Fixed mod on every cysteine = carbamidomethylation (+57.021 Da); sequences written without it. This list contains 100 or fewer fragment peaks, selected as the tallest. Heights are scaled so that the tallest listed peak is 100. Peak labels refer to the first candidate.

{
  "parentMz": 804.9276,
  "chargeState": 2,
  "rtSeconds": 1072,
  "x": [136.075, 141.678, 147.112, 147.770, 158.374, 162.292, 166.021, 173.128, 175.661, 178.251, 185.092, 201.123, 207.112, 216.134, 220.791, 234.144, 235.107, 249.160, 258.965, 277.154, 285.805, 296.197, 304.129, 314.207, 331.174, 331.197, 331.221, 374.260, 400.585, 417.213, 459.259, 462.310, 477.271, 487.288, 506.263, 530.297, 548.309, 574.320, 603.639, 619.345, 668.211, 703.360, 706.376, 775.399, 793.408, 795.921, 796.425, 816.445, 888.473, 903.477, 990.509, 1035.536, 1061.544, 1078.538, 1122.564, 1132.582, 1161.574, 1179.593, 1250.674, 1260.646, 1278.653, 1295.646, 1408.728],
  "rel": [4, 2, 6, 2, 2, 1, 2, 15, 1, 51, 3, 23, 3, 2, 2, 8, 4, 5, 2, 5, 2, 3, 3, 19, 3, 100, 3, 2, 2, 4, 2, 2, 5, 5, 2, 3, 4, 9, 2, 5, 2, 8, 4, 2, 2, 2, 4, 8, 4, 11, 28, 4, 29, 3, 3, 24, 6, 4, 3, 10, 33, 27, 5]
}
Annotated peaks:
y1 +K	147.11
y2 +S	234.14
y3 +P	331.20
y5 +GV	487.29
y6 +S	574.32
y7 +Q[Deamidated]	703.36
y8 +L	816.45
y9 +S	903.48
y10 +S	990.51
y11 +A	1061.54
y12 +A	1132.58
y13 +Y	1295.65
y14 +I	1408.73
b2 +SL	201.12
b3 +I	314.21
b4 +Y	477.27
b5 +A	548.31
b6 +A	619.35
b7 +S	706.38
b8 +S	793.41
b10 +LQ[Deamidated]	1035.54
b11 +S	1122.56
b12 +G	1179.59
b13 +V	1278.65
y2-H2O	216.13
b3-H2O	296.20
b4-H2O	459.26
b5-H2O	530.30
b8-H2O	775.40
b9-H2O	888.47
b12-H2O	1161.57
b13-H2O	1260.65
a2	173.13
p-H2O²⁺	795.92
PS internal	185.09
YA-CO internal	207.11
YA internal	235.11
IY-CO internal	249.16
IY internal	277.15
Imm-Y	136.08
p-H2O²⁺ iso1	796.43
Candidate: SLIYAASSLQ[Deamidated]SGVPSK (99%)
PTMs: deamidation on Q10
Elemental formula: C71H117N17O25
Error: -0.0 ppm
Intensity explained: 82%
Bond coverage: 14 of 15
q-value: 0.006
Protein match: Immunoglobulin kappa variable 1-16 (IGKV1-16, P04430)
Protein positions: 68-83
Residues the ladder does not order: S1-L2

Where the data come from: The sample is from Homo sapiens. Proteolytic enzyme: trypsin. Run on Orbitrap Fusion Lumos, fragmented with HCD.